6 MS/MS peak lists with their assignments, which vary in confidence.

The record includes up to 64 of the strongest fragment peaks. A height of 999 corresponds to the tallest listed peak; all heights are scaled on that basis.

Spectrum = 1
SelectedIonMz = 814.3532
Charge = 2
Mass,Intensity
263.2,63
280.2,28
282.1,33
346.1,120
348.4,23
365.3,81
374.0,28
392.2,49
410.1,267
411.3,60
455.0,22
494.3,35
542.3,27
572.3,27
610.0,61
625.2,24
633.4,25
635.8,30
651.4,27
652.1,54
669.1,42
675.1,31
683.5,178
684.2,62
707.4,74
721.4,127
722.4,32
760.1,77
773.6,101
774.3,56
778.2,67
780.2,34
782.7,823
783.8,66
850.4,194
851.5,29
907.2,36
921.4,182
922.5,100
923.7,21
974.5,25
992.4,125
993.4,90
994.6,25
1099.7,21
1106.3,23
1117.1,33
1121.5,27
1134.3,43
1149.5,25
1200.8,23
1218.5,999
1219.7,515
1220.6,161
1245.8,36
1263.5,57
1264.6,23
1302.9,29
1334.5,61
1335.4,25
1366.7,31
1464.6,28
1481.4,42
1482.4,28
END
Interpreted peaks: 365.3 -> y3 | 494.3 -> y4 | 721.4 -> y6 | 850.4 -> y7 | 921.4 -> y8 | 992.4 -> y9 | 1121.5 -> y10 | 1218.5 -> y11 | 610.0 -> y11++ | 683.5 -> y12++ | 263.2 -> b2 | 410.1 -> b3 | 707.4 -> b6 | 778.2 -> b7 | 907.2 -> b8 | 1134.3 -> b10 | 1263.5 -> b11 | 1334.5 -> b12 | 974.5 -> y9-H2O | 392.2 -> b3-H2O | 760.1 -> b7-H2O | 1464.6 -> b13-NH3 | 411.3 -> b3 13C | 722.4 -> y6 13C | 851.5 -> y7 13C | 922.5 -> y8 13C | 993.4 -> y9 13C | 1219.7 -> y11 13C | 1264.6 -> b11 13C | 1335.4 -> b12 13C
Best match: M[Oxidation]DM[Oxidation]PEAAENLEAFK [firm]

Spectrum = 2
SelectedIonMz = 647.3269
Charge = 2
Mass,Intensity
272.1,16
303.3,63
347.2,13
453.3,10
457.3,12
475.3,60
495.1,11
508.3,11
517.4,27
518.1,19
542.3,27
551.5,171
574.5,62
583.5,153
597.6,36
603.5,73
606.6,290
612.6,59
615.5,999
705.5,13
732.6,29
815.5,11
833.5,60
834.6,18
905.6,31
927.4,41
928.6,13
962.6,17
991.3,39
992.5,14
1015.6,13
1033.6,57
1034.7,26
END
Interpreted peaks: 303.3 -> y2 | 475.3 -> y4 | 603.5 -> y5 | 732.6 -> y6 | 833.5 -> y7 | 1033.6 -> y9 | 517.4 -> y9++ | 574.5 -> b10++ | 815.5 -> y7-H2O | 1015.6 -> y9-H2O | 834.6 -> y7 13C | 1034.7 -> y9 13C
Best match: LM[Oxidation]AETEKGDRK [firm]

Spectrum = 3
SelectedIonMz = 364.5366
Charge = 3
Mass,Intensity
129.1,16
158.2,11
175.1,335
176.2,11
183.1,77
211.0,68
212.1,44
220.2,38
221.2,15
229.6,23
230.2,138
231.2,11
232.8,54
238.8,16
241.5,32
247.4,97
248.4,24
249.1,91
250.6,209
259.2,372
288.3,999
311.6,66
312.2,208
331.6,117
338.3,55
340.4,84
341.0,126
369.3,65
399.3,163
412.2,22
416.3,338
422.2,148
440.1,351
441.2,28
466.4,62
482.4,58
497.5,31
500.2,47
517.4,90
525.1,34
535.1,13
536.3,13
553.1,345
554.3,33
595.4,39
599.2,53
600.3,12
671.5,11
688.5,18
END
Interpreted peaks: nothing assigned
Best match: not identified

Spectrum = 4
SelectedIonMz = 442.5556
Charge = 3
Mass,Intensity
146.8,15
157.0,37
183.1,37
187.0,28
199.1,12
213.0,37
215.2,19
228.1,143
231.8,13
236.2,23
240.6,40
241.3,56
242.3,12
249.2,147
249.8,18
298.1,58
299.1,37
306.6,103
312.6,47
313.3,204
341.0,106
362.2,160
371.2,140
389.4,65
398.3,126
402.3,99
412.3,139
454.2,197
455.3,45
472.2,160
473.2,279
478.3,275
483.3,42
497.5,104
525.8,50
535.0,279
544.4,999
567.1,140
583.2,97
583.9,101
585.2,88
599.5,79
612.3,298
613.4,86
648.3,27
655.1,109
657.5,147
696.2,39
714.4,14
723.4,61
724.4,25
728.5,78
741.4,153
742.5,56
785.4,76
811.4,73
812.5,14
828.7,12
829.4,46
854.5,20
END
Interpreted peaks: 398.3 -> y3 | 249.2 -> y4++ | 612.3 -> y5 | 306.6 -> y5++ | 741.4 -> y6 | 854.5 -> y7 | 478.3 -> y8++ | 535.0 -> y9++ | 583.2 -> y10++ | 472.2 -> b4 | 585.2 -> b5 | 714.4 -> b6 | 829.4 -> b7 | 723.4 -> y6-H2O | 362.2 -> y6-H2O++ | 454.2 -> b4-H2O | 811.4 -> b7-H2O | 371.2 -> b3 or y6++ | 455.3 -> b4-H2O 13C | 613.4 -> y5 13C | 742.5 -> y6 13C | 812.5 -> b7-H2O 13C
Best match: C[Carbamidomethyl]PITIEDVNHK [firm]

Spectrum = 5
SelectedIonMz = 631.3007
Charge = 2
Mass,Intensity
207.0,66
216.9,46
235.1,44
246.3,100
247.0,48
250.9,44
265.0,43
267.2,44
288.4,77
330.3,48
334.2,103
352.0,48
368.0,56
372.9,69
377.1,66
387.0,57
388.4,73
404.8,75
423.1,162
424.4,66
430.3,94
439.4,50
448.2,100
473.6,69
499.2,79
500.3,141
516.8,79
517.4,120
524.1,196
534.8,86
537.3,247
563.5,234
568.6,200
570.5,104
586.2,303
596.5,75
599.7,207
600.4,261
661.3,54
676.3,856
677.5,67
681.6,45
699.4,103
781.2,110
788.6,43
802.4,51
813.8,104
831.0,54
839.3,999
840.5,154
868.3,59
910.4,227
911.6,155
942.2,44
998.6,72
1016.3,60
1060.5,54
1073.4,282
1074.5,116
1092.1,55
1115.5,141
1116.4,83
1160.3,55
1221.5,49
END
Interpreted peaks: 246.3 -> y2 | 448.2 -> y4 | 676.3 -> y6 | 839.3 -> y7 | 910.4 -> y8 | 1073.4 -> y9 | 537.3 -> y9++ | 352.0 -> b3 | 423.1 -> b4 | 586.2 -> b5 | 699.4 -> b6 | 1016.3 -> b9 | 1115.5 -> b10 | 430.3 -> y4-H2O | 334.2 -> b3-H2O | 840.5 -> y7 13C | 1074.5 -> y9 13C | 1116.4 -> b10 13C
Best match: TSYAYIDSDVK [firm]

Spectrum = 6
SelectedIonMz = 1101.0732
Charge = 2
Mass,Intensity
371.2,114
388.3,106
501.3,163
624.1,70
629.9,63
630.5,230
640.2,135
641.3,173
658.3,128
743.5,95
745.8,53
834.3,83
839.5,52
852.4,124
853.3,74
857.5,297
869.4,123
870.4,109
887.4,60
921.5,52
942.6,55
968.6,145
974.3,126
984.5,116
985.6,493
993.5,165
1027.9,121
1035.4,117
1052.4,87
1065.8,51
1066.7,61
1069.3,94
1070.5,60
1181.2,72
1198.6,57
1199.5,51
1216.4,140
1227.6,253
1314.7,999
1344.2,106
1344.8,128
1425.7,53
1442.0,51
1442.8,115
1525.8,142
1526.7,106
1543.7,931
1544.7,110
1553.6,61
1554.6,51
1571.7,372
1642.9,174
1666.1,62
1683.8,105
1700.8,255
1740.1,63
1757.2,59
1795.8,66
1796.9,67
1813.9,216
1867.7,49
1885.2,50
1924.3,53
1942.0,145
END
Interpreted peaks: 388.3 -> y3 | 501.3 -> y4 | 630.5 -> y5 | 743.5 -> y6 | 857.5 -> y7 | 985.6 -> y8 | 1227.6 -> y10 | 1314.7 -> y11 | 1442.8 -> y12 | 1543.7 -> y13 | 1642.9 -> y14 | 1885.2 -> y16 | 993.5 -> y17++ | 658.3 -> b6 | 887.4 -> b8 | 974.3 -> b9 | 1344.8 -> b12 | 1571.7 -> b14 | 1700.8 -> b15 | 1813.9 -> b16 | 1942.0 -> b17 | 371.2 -> y3-NH3 | 839.5 -> y7-H2O | 968.6 -> y8-NH3 | 1425.7 -> y12-NH3 | 1525.8 -> y13-H2O | 984.5 -> y17-H2O++ | 640.2 -> b6-H2O | 641.3 -> b6-NH3 | 869.4 -> b8-H2O | 1198.6 -> b11-H2O | 1683.8 -> b15-NH3 | 1795.8 -> b16-H2O | 1526.7 -> y13-H2O 13C | 1544.7 -> y13 13C
Best match: NTTQNVTQSLEQNIELQLK [firm]

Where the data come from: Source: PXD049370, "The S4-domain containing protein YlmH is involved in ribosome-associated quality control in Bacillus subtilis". Taxon: Bacillus subtilis subsp. subtilis str. 168. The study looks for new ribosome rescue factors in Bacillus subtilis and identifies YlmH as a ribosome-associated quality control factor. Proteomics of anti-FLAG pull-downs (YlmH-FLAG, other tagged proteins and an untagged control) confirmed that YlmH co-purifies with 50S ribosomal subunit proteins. Digestion was done with trypsin. Analysis was carried out on Q Exactive Plus. MS2 resolution: low (0.5 m/z tolerance).